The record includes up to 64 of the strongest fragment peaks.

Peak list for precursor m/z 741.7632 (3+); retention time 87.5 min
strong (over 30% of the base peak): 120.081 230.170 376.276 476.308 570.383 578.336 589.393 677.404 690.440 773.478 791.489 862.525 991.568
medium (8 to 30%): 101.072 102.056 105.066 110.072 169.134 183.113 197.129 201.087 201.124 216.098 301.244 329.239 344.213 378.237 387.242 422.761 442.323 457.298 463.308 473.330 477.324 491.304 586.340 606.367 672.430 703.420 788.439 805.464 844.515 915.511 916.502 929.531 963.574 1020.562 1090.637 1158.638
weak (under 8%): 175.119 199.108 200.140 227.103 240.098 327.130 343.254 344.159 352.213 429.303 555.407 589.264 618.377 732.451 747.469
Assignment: [+229.1629]-VFLTTAEVISQQVSDK[+229.1629] (prob. 0.99)
Mods: a TMT 6/10/11-plex tag on the N-terminus and a TMT 6/10/11-plex tag on K16 | Precursor error: +5.1 ppm | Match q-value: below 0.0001 | Organism: Mus musculus | Residues the ladder does not order: S10-Q11
Assigned peaks: 101.072 = imm. Q | 102.056 = imm. E | 120.081 = imm. F | 183.113 = int. IS-H2O | 201.087 = int. AE | 201.124 = int. IS | 216.098 = int. SQ | 230.170 = tag ion | 301.244 = a1+ | 329.239 = b1+ | 344.159 = int. SQQ | 376.276 = y1+ | 476.308 = b2+ | 491.304 = y2+ | 578.336 = y3+ | 589.393 = b3+ | 672.430 = b4-H2O+ | 677.404 = y4+ | 690.440 = b4+ | 773.478 = b5-H2O+ | 788.439 = y5-NH3+ | 791.489 = b5+ | 805.464 = y5+ | 844.515 = b6-H2O+ | 862.525 = b6+ | 915.511 = y6-H2O+ | 916.502 = y6-NH3+ | 963.574 = a7+ | 991.568 = b7+ | 1020.562 = y7+ | 1090.637 = b8+

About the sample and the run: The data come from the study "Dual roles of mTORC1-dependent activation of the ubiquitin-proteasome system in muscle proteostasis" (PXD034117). Material from Mus musculus was analysed. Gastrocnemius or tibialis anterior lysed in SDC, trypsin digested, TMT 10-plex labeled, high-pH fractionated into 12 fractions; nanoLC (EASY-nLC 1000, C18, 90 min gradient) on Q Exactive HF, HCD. Experimental condition: material: skeletal muscle. Digestion was done with trypsin. The measurements were made on Q Exactive HF.